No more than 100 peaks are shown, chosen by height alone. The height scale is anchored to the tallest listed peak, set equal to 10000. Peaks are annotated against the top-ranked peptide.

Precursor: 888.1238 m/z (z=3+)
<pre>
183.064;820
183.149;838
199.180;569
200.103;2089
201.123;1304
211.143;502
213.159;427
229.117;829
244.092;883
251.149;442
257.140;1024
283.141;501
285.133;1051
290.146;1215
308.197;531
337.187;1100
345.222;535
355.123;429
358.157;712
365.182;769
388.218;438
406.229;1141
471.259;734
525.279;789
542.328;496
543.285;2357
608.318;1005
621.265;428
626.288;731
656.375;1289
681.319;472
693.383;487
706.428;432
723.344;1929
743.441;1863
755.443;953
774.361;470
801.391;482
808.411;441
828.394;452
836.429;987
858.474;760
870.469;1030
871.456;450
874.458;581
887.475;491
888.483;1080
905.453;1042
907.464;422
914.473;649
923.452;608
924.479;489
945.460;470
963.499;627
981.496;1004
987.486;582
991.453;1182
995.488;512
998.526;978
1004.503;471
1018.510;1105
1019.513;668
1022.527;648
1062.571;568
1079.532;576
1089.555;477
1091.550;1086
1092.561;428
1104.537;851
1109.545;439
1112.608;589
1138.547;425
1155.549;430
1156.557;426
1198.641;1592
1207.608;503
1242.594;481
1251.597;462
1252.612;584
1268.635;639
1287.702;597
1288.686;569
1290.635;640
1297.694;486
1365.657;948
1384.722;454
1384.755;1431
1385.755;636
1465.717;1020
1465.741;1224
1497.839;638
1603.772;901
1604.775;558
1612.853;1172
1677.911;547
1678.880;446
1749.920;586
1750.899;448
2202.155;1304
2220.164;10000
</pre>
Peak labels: 406.23: y(4) | 543.29: y(5) | 656.38: y(6) | 755.44: y(7) | 870.47: y(8) | 998.53: y(9) | 1198.64: y(11) | 1297.69: y(12) | 1384.76: y(13) | 1497.84: y(14) | 1612.85: y(15) | 1749.92: y(16) | 2220.16: y(20) | 200.10: b(2) | 1365.66: b(12) | 388.22: y(4)-H2O | 525.28: y(5)-H2O | 981.50: y(9)-NH3 | 2202.16: y(20)-H2O | 945.46: b(17)-H2O(2+) | 995.49: b(18)-NH3(2+) | 308.20: internal-PPI | 471.26: internal-PPIY | 608.32: internal-PPIYH | 626.29: internal-PIYHD | 723.34: internal-PPIYHD | 1385.76: y(13) 13C
Leading candidate: AQQDPPIYHDLSVSLQDVLHGTTK
Probability: 99%
Modifications: none
Formula: C117H184N32O39
Error: +3.7 ppm
Explained intensity: 43%
Bond coverage: 14 of 23
Protein match: DnaJ homolog subfamily B member 13 (G4VQD2)
Protein positions: 152-175
Order not shown by the fragments: A1-Q2, Q3-D4, P5-Y8, S14-L15, G21-K24

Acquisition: The sample was prepared from Schistosoma mansoni. Conditions of this sample: material: male posterior third (back end); time: adult, 45 days after mouse infection; sex: male. Proteolytic enzyme: trypsin.